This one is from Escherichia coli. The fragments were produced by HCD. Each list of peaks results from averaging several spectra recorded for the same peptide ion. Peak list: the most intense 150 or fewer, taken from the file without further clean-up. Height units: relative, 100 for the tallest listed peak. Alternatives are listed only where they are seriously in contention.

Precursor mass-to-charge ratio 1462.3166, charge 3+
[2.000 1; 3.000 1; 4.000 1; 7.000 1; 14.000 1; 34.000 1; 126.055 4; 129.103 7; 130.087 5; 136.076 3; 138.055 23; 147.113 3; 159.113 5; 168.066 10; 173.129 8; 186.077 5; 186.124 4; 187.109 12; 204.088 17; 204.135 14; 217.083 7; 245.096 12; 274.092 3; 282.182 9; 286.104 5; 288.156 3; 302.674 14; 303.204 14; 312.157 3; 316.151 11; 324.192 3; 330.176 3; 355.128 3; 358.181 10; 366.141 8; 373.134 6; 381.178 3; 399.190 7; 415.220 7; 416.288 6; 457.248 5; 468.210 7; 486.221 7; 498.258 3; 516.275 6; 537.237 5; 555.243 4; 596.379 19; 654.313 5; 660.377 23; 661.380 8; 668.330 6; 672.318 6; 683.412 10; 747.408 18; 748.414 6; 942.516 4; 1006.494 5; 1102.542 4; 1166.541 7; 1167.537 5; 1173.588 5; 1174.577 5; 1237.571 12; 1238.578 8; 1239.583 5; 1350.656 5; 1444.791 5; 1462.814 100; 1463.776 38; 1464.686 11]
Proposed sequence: VSIDTSSLQYENDDLM[Oxidation]RPDFNNDDYAIAC[Carbamidomethyl]C[Carbamidomethyl]VSPM[Oxidation]IVGK
Conf.: 0.90
Modifications: oxidation on M16, carbamidomethylation on C29, carbamidomethylation on C30 and oxidation on M34
Chemical formula: C184H286N48O68S4
Matched intensity: 45%
Protein match: Formate acetyltransferase 1 (pflB, P09373)
Residues: 391-428
Protein's organism: Escherichia coli
Peak assignments: 660.377 -> y_6; 596.379 -> y_6-CH4SO; 747.408 -> y_7; 204.135 -> y_2; 303.204 -> y_3; 1237.571 -> y_11; 187.109 -> b_2; 316.151 -> int(SID); 683.412 -> y_7-CH4SO; 358.181 -> int(PM[Oxidation]I); 282.182 -> b_3-H2O; 1238.578 -> y_11 13C; 661.380 -> y_6 13C; 129.103 -> y_1-H2O; 415.220 -> b_4; 1166.541 -> y_10; 672.318 -> b_7-H2O; 516.275 -> b_5; 748.414 -> y_7 13C; 416.288 -> y_4; 1239.583 -> y_11 13C2; 457.248 -> int(PM[Oxidation]IV); 1167.537 -> y_10 13C; 1174.577 -> y_11-CH4SO 13C; 1173.588 -> y_11-CH4SO; 130.087 -> y_1-NH3; 1350.656 -> y_12; 159.113 -> a_2; 1102.542 -> y_10-CH4SO; 942.516 -> y_9-CH4SO; 186.124 -> y_2-H2O; 136.076 -> imm. Y; 498.258 -> b_5-H2O; 288.156 -> int(SSL); 147.113 -> y_1